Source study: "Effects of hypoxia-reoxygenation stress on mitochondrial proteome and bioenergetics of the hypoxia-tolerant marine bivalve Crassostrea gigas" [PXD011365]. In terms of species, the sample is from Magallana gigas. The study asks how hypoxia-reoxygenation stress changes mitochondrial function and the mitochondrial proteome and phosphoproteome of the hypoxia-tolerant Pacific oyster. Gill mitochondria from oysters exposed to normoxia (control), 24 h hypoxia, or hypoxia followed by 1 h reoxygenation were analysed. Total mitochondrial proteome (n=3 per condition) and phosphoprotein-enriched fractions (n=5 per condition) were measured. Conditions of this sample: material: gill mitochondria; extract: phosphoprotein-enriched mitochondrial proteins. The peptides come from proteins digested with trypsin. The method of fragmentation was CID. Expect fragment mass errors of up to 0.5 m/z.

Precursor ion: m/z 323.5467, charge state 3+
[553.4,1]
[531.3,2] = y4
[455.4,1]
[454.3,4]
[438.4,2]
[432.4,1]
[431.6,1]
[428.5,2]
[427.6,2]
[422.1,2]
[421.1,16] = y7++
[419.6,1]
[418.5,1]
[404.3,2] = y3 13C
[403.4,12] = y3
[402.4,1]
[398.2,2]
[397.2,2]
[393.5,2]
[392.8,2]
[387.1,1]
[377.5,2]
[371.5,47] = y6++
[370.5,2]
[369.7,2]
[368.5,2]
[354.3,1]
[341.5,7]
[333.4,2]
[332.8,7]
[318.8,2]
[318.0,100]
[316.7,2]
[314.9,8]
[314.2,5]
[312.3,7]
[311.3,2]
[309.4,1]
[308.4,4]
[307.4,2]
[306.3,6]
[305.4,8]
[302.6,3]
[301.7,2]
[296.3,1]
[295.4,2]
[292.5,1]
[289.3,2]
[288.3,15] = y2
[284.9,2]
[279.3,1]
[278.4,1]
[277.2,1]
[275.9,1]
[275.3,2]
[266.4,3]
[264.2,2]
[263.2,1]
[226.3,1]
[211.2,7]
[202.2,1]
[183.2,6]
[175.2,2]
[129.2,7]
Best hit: KVPLKDLR, probable, 95%
Modifications: none | Precursor mass error: +0.4 ppm | Intensity explained: 27% | Cleavages seen: 5 of 7 | Residues whose order the peaks leave open: P3-L4, L7-R8